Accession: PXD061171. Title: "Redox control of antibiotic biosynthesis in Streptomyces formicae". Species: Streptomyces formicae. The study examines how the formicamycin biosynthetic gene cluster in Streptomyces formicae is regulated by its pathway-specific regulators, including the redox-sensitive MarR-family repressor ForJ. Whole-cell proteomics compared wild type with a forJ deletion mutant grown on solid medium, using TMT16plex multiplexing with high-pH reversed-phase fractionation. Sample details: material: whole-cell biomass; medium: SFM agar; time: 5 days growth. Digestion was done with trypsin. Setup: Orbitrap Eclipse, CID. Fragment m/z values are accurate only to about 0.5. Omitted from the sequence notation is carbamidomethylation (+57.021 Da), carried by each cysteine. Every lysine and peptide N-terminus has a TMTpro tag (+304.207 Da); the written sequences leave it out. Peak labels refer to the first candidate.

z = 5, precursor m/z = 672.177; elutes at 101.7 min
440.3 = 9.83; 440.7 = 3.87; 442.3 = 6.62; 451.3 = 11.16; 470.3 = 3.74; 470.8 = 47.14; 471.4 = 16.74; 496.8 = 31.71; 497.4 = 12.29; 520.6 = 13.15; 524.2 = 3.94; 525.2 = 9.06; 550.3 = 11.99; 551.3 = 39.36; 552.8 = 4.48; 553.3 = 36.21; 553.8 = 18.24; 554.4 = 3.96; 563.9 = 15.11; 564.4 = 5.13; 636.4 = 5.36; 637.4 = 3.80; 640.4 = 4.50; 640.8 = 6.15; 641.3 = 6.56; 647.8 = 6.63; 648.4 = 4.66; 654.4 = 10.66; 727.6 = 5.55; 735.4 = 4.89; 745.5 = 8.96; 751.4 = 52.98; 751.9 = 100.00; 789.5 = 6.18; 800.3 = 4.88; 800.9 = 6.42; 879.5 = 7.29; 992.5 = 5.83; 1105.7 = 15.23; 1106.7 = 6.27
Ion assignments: y1 = 451.3; y2++ = 442.3; y3++ = 470.8; y4++ = 520.6; y5++ = 563.9; y14+++ = 751.4; b3 = 636.4; b5 = 879.5; b5++ = 440.3; b6 = 992.5; b6++ = 496.8; b7 = 1105.7; b7++ = 553.3; y14-H2O+++ = 745.5; b2-H2O = 471.4; b7 isotope = 1106.7
Hits:
1) ALFNELLPEDYPFVDYSVGKK, firm, 99%
Formula: C140[13C]21H245N27[15N]6O43 | Monoisotopic mass: 3355.8526 Da | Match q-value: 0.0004 | Protein: DNA-directed RNA polymerase subunit beta' (rpoC, A0A291QEE4) | Taxon: Streptomyces formicae | Precursor neutral mass: 3355.849 Da | Order taken from the database: A1-F3, N4-E5, P8-Y16